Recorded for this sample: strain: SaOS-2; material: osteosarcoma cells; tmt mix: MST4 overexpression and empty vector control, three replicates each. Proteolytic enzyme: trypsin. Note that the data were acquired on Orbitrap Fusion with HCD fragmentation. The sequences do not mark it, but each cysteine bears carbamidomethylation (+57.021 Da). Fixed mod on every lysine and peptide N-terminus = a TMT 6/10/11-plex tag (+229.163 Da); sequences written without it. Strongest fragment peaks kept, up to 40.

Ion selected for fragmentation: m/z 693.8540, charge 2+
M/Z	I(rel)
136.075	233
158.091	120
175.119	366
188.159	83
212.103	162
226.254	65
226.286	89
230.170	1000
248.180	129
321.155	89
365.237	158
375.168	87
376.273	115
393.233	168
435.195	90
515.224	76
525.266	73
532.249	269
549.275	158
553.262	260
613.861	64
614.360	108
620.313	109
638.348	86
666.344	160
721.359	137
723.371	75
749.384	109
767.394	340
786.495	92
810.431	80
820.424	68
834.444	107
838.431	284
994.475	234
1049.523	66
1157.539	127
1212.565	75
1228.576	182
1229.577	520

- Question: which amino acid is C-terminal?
  That is arginine (R).

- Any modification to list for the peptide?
  No, nothing to report.

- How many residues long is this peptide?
  Residue count: 9.

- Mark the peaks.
  - Y immonium, 136.075
- y(1)-NH3, 158.091
- y(1), 175.119
- internal PN, 212.103
- cleaved tag, 230.170
- y(2)-NH3, 321.155
- a(1), 365.237
- internal CLT, 375.168
- b(1), 393.233
- y(3)-NH3, 435.195
- a(2), 525.266
- y(4)-NH3, 532.249
- y(4), 549.275
- b(2), 553.262
- y(5), 620.313
- a(3), 638.348
- b(3), 666.344
- y(6), 721.359
- b(4)-H2O, 749.384
- b(4), 767.394
- a(5), 810.431
- b(5)-H2O, 820.424
- y(7), 834.444
- b(5), 838.431
- y(8), 994.475
- b(7), 1049.523

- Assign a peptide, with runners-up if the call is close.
  YCLTAPNYR (99%)

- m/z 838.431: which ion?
  Peak m/z 838.431 -> b(5): the first 5 residues (YCLTA), charge 1+.

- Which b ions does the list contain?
  b1, b2, b3, b4, b5 and b7.